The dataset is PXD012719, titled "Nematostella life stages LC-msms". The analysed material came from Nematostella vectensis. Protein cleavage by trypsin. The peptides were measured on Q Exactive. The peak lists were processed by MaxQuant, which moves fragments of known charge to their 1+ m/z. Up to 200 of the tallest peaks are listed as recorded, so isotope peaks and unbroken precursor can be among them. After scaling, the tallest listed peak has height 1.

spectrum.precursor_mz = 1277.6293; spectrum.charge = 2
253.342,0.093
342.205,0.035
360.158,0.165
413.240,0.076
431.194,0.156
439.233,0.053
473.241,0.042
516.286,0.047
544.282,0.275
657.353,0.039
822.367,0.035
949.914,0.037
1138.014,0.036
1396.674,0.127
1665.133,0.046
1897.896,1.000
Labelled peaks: 439.233 y3, 1396.674 y12, 1897.896 y17, 360.158 b3, 473.241 b4, 544.282 b5, 657.353 b6, 516.286 a5, 342.205 DLI internal, 413.240 DLIA internal, 431.194 PDFA internal
Peptide: MDLIAIPDFAAGAMENWGLVTYR (confidence 0.90)
Mods: none; Molecular formula: C116H176N28O33S2; Monoisotopic mass: 2553.2396 Da; Error: +1.7 ppm; Bond coverage: 6 of 22; Organism: Nematostella vectensis; Measured neutral mass: 2553.244 Da; Stretches of unproven order: M1-L3, P7-A11, G12-V20, T21-R23